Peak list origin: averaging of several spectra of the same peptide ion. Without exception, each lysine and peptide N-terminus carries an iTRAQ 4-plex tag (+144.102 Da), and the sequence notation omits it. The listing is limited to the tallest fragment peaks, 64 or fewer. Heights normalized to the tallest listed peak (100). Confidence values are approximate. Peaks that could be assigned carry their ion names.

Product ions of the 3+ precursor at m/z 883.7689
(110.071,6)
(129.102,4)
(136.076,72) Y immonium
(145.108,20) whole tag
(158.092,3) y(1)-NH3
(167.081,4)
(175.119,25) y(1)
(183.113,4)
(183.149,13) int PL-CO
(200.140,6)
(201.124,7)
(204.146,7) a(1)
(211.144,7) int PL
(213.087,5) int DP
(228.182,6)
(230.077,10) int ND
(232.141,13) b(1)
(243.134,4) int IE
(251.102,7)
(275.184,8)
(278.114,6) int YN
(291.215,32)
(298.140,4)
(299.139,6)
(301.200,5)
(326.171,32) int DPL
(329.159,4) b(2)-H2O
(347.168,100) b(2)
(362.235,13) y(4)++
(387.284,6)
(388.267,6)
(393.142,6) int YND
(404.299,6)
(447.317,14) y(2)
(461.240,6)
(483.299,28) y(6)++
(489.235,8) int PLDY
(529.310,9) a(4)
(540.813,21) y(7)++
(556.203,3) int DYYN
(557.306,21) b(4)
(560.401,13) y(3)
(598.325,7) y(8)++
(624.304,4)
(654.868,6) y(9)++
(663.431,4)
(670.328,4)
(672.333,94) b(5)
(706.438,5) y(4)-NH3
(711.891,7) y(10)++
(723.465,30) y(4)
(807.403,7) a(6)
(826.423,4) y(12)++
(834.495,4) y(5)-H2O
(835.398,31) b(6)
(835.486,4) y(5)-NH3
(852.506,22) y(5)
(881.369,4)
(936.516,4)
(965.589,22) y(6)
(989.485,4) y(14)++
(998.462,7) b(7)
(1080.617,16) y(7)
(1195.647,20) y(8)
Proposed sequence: SDPLDYYNDNIDDIEYLKR
Conf.: very strong
Runners-up: none
Backbone bonds with an ion: 16 of 18; Order not fixed by the main ion series: P3-L4, N8-D9

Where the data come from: The sample was sourced from Plasmodium falciparum. Fragmentation was carried out by HCD.